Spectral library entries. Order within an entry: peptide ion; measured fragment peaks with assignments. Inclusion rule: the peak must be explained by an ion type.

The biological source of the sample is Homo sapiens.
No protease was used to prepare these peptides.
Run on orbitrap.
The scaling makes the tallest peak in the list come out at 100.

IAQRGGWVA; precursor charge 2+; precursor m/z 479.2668
844.4449 : 26.0 (y8)
773.4072 : 16.1 (y7)
769.4124 : 57.4 (b7)
741.4168 : 100.0 (a7)
583.3329 : 13.2 (b6)
189.1237 : 7.8 (y2)
185.1287 : 6.0 (b2)
159.0920 : 8.0 (immonium W)
157.1340 : 6.7 (a2)
Estimated confidence: very strong

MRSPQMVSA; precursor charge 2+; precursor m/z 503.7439
875.4468 : 85.1 (y8)
830.4033 : 53.3 (b7)
802.4072 : 35.1 (a7)
731.3326 : 100.0 (b6)
703.3385 : 10.1 (a6)
600.2922 : 98.9 (b5)
366.1696 : 14.9 (b6++)
177.0871 : 90.4 (y2)
104.0532 : 34.6 (immonium M)
72.0814 : 77.5 (immonium V)
70.0658 : 28.9 (immonium P)
Estimated confidence: very strong

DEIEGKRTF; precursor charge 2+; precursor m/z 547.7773
961.5117 : 4.7 (y8-H2O)
850.4806 : 54.3 (y7)
737.3959 : 100.0 (y6)
719.3855 : 24.6 (y6-H2O)
608.3531 : 68.9 (y5)
551.3320 : 6.3 (y4)
471.2699 : 3.2 (int(EGKR))
423.2363 : 7.0 (y3)
369.2018 : 2.9 (y6++)
358.1622 : 3.4 (b3)
245.0776 : 50.7 (b2)
243.1346 : 4.2 (int(EI))
217.0826 : 41.8 (a2)
215.1397 : 9.3 (int(EI-CO))
166.0868 : 3.8 (y1)
120.0811 : 8.2 (immonium F)
Estimated confidence: very strong

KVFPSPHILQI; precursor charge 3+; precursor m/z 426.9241
1147.6593 : 7.2 (b10)
1019.6075 : 12.7 (b9)
906.5199 : 49.1 (b8)
878.5261 : 9.7 (a8)
793.4372 : 100.0 (b7)
776.4089 : 6.2 (b7-NH3)
765.4404 : 13.3 (a7)
645.3708 : 4.3 (int(PSPHIL))
375.2394 : 5.8 (b3)
243.1341 : 7.3 (y2-NH3)
235.1193 : 4.1 (int(PH))
132.1022 : 22.7 (y1)
120.0811 : 10.1 (immonium F)
110.0717 : 8.5 (immonium H)
101.0715 : 9.0 (immonium Q)
Estimated confidence: very strong

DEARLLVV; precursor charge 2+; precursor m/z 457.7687
797.4542 : 22.4 (b7)
769.4589 : 49.3 (a7)
698.3849 : 100.0 (b6)
670.4628 : 21.4 (y6)
670.3896 : 88.7 (a6)
585.3002 : 60.1 (b5)
568.2733 : 5.9 (b5-NH3)
557.3054 : 34.0 (a5)
472.2163 : 49.4 (b4)
454.3144 : 7.5 (int(ARLL))
245.0776 : 40.3 (b2)
217.1553 : 11.1 (y2)
217.0826 : 29.4 (a2)
Estimated confidence: very strong

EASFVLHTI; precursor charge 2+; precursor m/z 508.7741
582.3622 : 17.2 (y5)
564.3515 : 12.3 (y5-H2O)
483.2934 : 13.1 (y4)
465.2826 : 22.4 (y4-H2O)
451.2673 : 10.9 (int(VLHT))
370.2092 : 35.5 (y3)
352.1988 : 54.2 (y3-H2O)
350.2195 : 23.7 (int(VLH))
334.1756 : 10.8 (int(SFV))
270.1093 : 10.2 (b3-H2O)
251.1510 : 47.3 (int(LH))
239.1144 : 23.4 (int(HT))
235.1083 : 14.9 (int(SF))
233.1504 : 6.4 (y2)
223.1560 : 8.4 (int(LH-CO))
215.1396 : 10.0 (y2-H2O)
207.1133 : 42.7 (int(SF-CO))
201.0874 : 11.9 (b2)
183.0769 : 19.4 (b2-H2O)
173.0925 : 43.8 (a2)
132.1023 : 8.9 (y1)
120.0811 : 100.0 (immonium F)
Estimated confidence: very strong